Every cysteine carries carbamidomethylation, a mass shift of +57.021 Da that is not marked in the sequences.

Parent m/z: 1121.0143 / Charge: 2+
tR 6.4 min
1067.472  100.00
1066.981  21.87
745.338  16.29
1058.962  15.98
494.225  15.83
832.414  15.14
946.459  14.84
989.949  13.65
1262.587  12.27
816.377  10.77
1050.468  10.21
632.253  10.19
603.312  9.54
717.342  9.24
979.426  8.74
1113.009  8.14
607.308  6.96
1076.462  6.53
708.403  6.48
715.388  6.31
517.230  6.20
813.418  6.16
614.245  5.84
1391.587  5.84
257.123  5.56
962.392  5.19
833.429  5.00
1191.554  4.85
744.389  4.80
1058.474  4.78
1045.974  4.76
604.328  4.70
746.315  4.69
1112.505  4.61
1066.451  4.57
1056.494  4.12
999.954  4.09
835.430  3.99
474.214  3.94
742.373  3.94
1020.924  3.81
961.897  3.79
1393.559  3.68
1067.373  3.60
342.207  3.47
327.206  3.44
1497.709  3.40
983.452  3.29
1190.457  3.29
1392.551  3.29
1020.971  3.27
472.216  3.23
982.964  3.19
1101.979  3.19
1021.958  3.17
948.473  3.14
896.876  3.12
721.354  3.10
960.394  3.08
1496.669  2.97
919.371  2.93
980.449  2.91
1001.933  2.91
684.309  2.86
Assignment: AATGSEDIAYANMNPQIEAM[+15.9949]K (99%)
PTMs: oxidation on M20 | Theoretical neutral mass: 2240.0089 Da | Matched intensity: 37% | Backbone bonds with an ion: 10 of 20 | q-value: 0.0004 | Protein match: Beta-xylanase (Cthe_0912, A3DDW7) | Protein positions: 1012-1032 | Taxon: Acetivibrio thermocellus | Neutral mass: 2240.014 Da | Specificity: one end was not made by the enzyme | Stretches of unproven order: A1-E6, N12-M13, P15-Q16, E18-K21
Fragment ions:
494.23  y4
517.23  b6
607.31  y5
614.25  b7-H2O
632.25  b7
717.34  y6-H2O
745.34  b8
816.38  b9
832.41  y7
946.46  y8
979.43  b10
1050.47  b11
1076.46  y20-H2O++
1112.51  precursor-NH3++
1113.01  precursor-NH3++ 13C
1191.55  y10
1262.59  y11
1391.59  b14-H2O
1392.55  b14-NH3
1393.56  b14-NH3 13C
1496.67  y13

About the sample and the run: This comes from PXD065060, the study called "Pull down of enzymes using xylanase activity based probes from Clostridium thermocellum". The sample material stems from Acetivibrio thermocellus DSM 2360. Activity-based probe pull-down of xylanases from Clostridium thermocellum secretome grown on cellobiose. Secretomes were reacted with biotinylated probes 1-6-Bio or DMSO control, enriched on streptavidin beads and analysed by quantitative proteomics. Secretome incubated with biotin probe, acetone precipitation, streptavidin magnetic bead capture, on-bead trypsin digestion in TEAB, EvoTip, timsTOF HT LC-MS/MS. Experimental condition: strain: DSM 2360; material: secretome; medium: MTC medium with cellobiose. Digestion enzyme: trypsin. Which instrument? timsTOF HT.